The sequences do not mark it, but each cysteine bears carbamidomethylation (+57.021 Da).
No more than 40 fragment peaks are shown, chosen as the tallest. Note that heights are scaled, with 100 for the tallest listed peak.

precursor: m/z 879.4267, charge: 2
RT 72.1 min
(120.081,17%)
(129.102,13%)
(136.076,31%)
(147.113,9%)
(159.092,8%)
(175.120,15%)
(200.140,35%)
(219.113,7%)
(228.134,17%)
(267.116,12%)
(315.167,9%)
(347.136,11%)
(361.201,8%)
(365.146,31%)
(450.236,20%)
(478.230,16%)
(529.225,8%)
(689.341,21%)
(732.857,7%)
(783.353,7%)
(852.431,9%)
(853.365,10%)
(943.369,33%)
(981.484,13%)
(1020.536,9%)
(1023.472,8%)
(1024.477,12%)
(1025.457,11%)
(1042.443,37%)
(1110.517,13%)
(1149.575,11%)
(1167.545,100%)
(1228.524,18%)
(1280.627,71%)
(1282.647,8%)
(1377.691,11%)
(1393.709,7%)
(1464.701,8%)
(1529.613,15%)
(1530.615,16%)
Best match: YSNILGEENTYLWR
Probability: 0.99
Close rivals: none found
Molecular formula: C80H116N20O25 | Calculated mass: 1756.8420 Da | Backbone bonds with an ion: 8 of 13 | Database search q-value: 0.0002 | From protein: Solute carrier family 25 member 3 (Slc25a3, Q8VEM8) | Species: Mus musculus | Observed mass: 1756.839 Da | Residues the ladder does not order: Y1-N3, N9-L12
Annotated peaks: y1 = 175.120, y2 = 361.201, y6 = 852.431, y7 = 981.484, y8 = 1110.517, y9 = 1167.545, y10 = 1280.627, y11 = 1393.709, b3 = 365.146, b4 = 478.230, b3-H2O = 347.136, a4 = 450.236, int NI-CO = 200.140, int NI = 228.134, int SNI = 315.167, immonium Y = 136.076, immonium W = 159.092

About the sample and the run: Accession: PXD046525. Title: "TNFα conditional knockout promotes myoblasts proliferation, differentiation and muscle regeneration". The sample originates from Mus musculus. Recorded for this sample: material: primary myoblasts; genotype: floxed control (Tnf flox); time: 2 days differentiation; extract: cytoplasmic protein fraction. Proteolysis was carried out with trypsin. MS2 spectra: HCD, acquired on Orbitrap Exploris 480.